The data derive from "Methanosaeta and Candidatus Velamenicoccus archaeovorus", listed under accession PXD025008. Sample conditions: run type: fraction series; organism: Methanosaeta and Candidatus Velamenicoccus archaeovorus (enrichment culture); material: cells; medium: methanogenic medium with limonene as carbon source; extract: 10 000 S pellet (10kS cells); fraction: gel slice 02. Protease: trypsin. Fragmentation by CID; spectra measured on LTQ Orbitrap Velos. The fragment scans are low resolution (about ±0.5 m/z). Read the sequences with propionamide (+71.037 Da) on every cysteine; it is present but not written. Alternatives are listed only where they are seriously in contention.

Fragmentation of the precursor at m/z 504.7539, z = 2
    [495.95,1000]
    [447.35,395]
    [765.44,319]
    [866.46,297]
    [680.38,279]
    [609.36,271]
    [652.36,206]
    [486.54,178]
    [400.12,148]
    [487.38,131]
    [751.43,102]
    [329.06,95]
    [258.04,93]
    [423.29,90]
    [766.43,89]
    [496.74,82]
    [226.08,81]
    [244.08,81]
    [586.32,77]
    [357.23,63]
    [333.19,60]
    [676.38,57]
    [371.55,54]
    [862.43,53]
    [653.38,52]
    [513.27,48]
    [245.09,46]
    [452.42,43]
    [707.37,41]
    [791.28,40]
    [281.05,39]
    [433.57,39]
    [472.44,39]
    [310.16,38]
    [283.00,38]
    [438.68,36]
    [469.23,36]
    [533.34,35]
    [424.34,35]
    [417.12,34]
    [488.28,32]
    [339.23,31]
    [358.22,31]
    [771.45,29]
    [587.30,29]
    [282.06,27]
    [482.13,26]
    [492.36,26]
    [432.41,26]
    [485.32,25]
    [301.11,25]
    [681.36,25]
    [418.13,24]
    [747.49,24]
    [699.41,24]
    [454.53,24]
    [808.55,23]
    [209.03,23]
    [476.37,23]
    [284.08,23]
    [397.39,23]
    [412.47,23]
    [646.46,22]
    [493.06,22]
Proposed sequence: AADAALYDAK (99%)
Calculated monoisotopic mass: 1007.4924 Da
Mass error: +0.9 ppm
Explained intensity: 47%
Backbone bonds with an ion: 8 of 9
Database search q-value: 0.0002
Precursor neutral mass: 1007.493 Da
Order not shown by the fragments: none
Labelled peaks: 258.04: b3, 301.11: a4, 329.06: b4, 333.19: y3, 400.12: b5, 485.32: a6, 495.95: p-H2O 2+, 513.27: b6, 609.36: y5, 676.38: b7, 680.38: y6, 681.36: y6 M+1, 751.43: y7, 791.28: b8, 862.43: b9, 866.46: y8